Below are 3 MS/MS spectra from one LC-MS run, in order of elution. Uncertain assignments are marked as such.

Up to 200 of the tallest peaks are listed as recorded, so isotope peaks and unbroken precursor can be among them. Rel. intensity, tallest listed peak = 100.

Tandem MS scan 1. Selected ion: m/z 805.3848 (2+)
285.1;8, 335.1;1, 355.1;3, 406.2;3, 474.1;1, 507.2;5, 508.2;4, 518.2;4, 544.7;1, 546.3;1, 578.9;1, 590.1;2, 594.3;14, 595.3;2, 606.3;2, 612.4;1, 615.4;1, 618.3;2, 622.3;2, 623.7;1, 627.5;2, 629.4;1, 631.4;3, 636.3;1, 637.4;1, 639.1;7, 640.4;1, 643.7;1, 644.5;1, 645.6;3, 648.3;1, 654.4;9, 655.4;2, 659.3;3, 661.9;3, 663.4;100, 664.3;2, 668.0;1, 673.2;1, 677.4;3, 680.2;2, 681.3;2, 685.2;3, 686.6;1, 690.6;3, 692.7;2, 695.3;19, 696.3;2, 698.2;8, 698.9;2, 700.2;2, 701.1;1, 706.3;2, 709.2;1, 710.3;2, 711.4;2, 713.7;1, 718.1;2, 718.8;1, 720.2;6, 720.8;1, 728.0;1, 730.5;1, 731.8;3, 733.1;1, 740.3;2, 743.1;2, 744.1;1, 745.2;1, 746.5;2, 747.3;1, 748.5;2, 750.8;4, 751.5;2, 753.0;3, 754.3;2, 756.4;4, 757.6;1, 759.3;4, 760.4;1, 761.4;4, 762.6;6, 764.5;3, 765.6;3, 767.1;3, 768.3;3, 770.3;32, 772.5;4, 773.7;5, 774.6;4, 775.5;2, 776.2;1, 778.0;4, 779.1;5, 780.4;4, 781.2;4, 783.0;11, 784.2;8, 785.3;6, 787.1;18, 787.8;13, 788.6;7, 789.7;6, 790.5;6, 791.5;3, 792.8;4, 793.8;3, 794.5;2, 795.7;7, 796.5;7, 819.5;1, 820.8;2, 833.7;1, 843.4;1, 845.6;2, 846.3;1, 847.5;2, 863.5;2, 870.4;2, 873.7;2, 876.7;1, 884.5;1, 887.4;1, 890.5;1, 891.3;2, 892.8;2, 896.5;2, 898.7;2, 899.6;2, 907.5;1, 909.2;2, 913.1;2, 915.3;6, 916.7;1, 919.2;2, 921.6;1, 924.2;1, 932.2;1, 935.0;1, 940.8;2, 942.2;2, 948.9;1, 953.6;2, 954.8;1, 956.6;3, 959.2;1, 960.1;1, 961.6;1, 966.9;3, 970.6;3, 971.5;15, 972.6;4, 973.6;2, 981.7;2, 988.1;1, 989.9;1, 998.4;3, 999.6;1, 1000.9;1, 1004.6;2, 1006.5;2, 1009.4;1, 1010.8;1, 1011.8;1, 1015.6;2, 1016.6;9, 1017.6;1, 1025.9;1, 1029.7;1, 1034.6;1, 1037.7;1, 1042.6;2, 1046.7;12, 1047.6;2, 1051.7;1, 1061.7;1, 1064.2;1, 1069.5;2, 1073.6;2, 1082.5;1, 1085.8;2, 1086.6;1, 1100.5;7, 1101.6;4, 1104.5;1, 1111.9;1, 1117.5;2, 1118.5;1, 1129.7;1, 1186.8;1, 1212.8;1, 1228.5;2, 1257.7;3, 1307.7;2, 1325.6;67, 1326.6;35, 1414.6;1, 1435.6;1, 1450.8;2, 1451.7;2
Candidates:
#1 [Carbamidomethyl]-LNPQEYLTSTAC[Carbamidomethyl]R: 0.70
Peak labels: 406.2 (y3), 507.2 (y4), 594.3 (y5), 695.3 (y6), 971.5 (y8), 1100.5 (y9), 1228.5 (y10), 1325.6 (y11), 663.4 (y11^2), 285.1 (b2), 1016.6 (b8), 654.4 (y11-H2O^2), 998.4 (b8-H2O), 1257.7 (b11-H2O), 595.3 (y5 iso1), 696.3 (y6 iso1), 972.6 (y8 iso1), 999.6 (b8-H2O iso1), 1017.6 (b8 iso1), 1101.6 (y9 iso1), 1326.6 (y11 iso1)

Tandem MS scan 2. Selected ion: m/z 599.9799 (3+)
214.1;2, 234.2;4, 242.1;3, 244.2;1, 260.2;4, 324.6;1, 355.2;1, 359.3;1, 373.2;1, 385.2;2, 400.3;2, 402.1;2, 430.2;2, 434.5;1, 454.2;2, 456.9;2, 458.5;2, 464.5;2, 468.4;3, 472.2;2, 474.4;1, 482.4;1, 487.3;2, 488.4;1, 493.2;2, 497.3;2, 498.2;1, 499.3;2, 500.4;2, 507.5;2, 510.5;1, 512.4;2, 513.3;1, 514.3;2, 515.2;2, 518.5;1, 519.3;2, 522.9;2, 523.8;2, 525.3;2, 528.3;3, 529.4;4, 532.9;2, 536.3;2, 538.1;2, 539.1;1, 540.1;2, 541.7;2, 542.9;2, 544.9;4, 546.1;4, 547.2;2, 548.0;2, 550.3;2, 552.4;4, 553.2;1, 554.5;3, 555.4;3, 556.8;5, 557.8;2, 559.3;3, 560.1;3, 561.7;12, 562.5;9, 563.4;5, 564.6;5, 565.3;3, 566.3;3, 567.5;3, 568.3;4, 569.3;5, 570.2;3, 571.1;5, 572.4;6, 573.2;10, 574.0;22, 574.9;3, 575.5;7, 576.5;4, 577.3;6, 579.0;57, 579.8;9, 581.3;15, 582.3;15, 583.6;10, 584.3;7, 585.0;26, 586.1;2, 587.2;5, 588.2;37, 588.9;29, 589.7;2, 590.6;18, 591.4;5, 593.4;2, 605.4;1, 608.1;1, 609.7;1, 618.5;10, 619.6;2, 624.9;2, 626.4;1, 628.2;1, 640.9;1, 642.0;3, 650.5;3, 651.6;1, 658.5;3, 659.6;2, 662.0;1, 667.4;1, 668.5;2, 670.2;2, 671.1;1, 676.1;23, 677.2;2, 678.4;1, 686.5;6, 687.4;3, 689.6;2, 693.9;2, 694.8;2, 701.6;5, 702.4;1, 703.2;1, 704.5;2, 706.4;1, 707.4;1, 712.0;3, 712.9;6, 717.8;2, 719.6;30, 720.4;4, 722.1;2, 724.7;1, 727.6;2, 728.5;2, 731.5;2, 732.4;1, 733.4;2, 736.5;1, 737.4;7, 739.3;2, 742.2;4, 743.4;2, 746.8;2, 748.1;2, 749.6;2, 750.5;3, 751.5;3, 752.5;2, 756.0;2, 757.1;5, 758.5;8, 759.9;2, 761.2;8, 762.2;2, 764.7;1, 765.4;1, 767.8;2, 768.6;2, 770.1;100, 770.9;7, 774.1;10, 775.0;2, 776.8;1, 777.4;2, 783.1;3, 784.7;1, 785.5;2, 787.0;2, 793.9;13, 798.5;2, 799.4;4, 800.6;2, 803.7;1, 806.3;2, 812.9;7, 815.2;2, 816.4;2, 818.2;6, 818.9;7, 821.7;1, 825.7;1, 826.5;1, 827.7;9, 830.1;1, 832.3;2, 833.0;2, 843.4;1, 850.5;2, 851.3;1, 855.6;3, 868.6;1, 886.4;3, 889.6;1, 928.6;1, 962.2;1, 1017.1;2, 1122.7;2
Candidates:
#1 [Carbamidomethyl]-SDTSDIPLLLSHVESK: 0.65
#2 SD[Carbamidomethyl]TSDIPLLLSHVESK: 0.10
The site of the modification is ambiguous.
Peak labels (first sequence): 234.2 (y2), 686.5 (y6), 799.4 (y7), 1122.7 (y10), 561.7 (y10^2), 618.5 (y11^2), 719.6 (y13^2), 770.1 (y14^2), 827.7 (y15^2), 260.2 (b2), 886.4 (b8), 581.3 (y5-H2O), 774.1 (b14-H2O^2), 676.1 (y12^2 or b6), 687.4 (y6 iso1)

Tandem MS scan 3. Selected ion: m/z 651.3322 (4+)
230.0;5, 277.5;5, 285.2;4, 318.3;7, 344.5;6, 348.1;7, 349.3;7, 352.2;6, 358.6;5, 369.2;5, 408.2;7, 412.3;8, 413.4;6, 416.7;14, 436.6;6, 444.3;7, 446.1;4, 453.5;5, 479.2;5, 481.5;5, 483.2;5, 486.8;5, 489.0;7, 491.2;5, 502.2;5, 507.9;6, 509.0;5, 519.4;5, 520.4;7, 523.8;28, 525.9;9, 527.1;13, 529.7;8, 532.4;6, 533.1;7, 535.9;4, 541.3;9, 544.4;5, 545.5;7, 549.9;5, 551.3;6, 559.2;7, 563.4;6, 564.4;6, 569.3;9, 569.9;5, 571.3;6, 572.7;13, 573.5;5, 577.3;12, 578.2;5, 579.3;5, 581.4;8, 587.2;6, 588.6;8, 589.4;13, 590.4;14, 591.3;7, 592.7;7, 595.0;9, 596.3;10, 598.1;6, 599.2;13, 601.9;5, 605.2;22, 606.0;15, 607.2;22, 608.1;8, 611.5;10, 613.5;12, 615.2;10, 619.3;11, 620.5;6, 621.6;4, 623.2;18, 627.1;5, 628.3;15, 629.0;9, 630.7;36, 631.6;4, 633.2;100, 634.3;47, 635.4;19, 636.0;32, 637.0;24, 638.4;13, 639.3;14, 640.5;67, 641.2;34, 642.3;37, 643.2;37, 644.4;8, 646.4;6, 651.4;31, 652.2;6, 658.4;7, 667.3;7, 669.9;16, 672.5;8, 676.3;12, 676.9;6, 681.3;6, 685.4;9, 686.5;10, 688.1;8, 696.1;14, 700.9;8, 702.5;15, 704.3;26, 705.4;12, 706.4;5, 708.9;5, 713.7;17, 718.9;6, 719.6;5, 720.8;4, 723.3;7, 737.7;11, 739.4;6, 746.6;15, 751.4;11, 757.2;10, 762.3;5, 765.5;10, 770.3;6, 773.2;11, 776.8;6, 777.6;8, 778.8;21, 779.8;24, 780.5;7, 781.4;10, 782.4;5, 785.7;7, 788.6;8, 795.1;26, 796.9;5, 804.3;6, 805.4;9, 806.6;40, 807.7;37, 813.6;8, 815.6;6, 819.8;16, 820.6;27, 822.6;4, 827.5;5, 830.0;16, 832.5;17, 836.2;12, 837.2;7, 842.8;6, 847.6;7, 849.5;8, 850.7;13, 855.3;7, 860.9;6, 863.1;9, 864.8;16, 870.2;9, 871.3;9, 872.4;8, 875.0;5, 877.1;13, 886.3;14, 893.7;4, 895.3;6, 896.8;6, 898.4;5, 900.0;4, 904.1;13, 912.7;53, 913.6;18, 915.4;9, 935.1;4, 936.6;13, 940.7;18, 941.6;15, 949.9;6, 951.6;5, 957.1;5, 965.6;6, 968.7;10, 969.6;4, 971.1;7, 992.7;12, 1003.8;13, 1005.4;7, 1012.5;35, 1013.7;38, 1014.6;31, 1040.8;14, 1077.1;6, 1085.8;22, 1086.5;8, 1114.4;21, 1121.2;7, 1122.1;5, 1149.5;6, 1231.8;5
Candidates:
#1 TGAFSIPVIQIVYETLKDQQEGK with a calcium ion in place of two protons (+37.947 Da); the site is not settled: 0.90
Peak labels: 589.4 (y5), 704.3 (y6), 832.5 (y7), 795.1 (y13^2), 915.4 (y15^2), 1013.7 (y17^2), 230.0 (b3), 577.3 (b6), 778.8 (b14^2), 886.3 (b16^2 or b9), 578.2 (b6 iso1), 705.4 (y6 iso1)

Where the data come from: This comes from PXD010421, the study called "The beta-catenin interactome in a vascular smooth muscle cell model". Sample organism: Rattus norvegicus. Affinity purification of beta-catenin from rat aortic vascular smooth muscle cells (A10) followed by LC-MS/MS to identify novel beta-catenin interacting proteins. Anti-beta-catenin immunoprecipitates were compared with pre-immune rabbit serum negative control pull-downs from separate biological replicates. Enzyme used for proteolysis: trypsin. Instrument and fragmentation method: LTQ Orbitrap Elite, CID. Fragments were measured at unit resolution, so match them within 0.5 m/z.